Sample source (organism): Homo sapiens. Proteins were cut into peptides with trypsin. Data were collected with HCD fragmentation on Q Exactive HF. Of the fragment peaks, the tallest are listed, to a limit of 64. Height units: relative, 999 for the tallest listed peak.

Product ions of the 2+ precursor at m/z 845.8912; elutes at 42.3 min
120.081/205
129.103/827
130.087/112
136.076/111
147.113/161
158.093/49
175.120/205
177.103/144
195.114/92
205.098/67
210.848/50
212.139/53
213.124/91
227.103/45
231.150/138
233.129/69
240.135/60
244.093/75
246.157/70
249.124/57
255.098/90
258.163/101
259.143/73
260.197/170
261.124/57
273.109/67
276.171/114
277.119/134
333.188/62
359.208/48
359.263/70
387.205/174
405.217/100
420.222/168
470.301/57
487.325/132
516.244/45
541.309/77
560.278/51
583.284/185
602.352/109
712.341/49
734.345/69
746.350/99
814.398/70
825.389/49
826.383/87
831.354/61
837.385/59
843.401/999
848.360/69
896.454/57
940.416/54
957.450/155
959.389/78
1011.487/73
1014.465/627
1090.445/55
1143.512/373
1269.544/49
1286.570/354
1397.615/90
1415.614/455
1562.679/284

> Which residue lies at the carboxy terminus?
R (arginine).

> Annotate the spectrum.
imm(F): 120.081
imm(Y): 136.076
y1-NH3: 158.093
y1: 175.120
internal PY-CO: 233.129
y2: 246.157
internal FE-CO: 249.124
internal EE[+14.0157]-H2O: 255.098
b2-H2O: 258.163
b2-NH3: 259.143
internal PY: 261.124
internal EE[+14.0157]: 273.109
b2: 276.171
internal FE: 277.119
y3: 333.188
b3-H2O: 387.205
b3: 405.217
y4: 420.222
y5: 583.284
b6: 734.345
y6: 746.350
y7-H2O: 825.389
y7-NH3: 826.383
b7-NH3: 831.354
precursor-NH3^2+: 837.385
y7: 843.401
y8-NH3: 940.416
y8: 957.450
y9: 1014.465
y10: 1143.512
y11-NH3: 1269.544
y11: 1286.570
y12-H2O: 1397.615
y12: 1415.614
y13: 1562.679

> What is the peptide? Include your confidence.
KFEE[+14.0157]EGNPYYSSAR
Match probability: 0.85
Close rivals: nothing close